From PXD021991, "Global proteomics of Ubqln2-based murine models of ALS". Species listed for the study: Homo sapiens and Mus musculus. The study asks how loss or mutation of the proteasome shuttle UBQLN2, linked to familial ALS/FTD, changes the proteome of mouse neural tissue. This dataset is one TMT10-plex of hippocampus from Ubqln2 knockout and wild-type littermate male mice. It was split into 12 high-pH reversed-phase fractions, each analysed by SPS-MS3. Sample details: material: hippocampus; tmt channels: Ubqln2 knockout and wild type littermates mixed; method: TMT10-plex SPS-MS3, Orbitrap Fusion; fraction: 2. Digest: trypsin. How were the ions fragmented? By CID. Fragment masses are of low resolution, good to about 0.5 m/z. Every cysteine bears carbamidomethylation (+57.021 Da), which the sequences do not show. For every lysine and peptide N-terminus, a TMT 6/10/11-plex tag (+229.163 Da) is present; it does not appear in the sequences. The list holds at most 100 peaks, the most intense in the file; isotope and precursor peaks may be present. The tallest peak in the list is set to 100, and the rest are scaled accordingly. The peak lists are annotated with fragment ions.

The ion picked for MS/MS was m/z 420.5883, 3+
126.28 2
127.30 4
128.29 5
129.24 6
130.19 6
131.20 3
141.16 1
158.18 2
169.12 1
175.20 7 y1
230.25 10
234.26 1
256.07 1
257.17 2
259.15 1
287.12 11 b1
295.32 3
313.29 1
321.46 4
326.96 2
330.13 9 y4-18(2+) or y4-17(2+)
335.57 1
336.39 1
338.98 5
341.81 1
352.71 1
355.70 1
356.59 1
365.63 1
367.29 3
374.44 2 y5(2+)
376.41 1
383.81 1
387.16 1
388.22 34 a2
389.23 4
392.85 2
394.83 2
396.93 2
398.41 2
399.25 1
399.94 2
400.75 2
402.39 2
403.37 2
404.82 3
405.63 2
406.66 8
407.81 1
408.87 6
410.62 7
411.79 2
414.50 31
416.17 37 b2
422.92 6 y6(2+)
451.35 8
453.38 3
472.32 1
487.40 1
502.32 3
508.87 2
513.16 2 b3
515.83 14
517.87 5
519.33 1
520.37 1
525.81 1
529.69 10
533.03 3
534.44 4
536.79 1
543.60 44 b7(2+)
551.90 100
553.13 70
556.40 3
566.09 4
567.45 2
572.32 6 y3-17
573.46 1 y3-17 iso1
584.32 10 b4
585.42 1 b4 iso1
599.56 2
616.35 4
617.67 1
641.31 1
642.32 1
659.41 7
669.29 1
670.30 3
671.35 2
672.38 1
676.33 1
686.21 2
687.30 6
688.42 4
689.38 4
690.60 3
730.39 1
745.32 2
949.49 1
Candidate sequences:
* GEPASGKR, probability 95%
Modifications: only the fixed ones
Calculated monoisotopic mass: 1258.7399 Da
Precursor error: +2.5 ppm
Explained intensity: 28%
Bond coverage: 5 of 7
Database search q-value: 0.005
Taxon: Mus musculus
Measured neutral mass: 1258.743 Da
Order taken from the database: S5-K7